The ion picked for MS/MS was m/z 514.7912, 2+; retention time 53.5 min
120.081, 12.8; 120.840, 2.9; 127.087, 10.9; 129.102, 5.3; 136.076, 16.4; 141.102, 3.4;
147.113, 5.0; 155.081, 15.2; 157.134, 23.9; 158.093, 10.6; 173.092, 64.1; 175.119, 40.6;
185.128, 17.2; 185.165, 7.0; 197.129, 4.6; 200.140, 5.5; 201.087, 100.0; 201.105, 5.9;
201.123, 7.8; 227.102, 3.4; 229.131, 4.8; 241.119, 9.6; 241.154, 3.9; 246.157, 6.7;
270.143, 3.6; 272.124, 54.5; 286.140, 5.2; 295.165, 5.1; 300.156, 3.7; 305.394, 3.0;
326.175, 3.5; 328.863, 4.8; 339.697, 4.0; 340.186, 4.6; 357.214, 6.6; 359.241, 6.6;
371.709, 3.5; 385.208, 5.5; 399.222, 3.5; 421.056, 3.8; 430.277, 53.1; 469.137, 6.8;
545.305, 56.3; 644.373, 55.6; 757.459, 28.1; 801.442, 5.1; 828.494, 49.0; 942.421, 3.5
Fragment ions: 175.119 (y1 +R) | 246.157 (y2 +A) | 359.241 (y3 +I) | 430.277 (y4 +A) | 545.305 (y5 +D) | 644.373 (y6 +V) | 757.459 (y7 +L) | 828.494 (y8 +A) | 201.087 (b2 +AE) | 272.124 (b3 +A) | 385.208 (b4 +L) | 158.093 (y1-NH3) | 229.131 (y2-NH3) | 173.092 (a2) | 357.214 (a4) | 157.134 (int(AL-CO)) | 185.128 (int(AL)) | 286.140 (int(VDA)) | 300.156 (int(DAI)) | 399.222 (int(ALVD))
Best candidate: AEALVDAIAR
Probability correct: 99%
Mods: none; Formula: C44H77N13O15; Calculated mass: 1027.5662 Da; Precursor mass error: +1.6 ppm; Share of listed intensity explained: 78%; Backbone bonds with an ion: 8 of 9; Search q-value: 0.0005; Protein: N-terminal acetyltransferase B complex subunit NAA25 homolog (PTSG_11159, F2USL3); Protein's organism: Salpingoeca rosetta; Neutral mass: 1027.568 Da; Stretches of unproven order: A1-E2

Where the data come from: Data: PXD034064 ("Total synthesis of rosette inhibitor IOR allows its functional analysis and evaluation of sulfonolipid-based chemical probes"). Photoaffinity probe (7.5 µM) labelling with UV crosslinking, then click chemistry to biotin-TAMRA. Streptavidin enrichment with on-bead trypsin/Lys-C digestion, or in-gel digestion. Nano-LC on a 50 cm C18 column, DDA on Q Exactive Plus/HF. Protease for the digest: trypsin.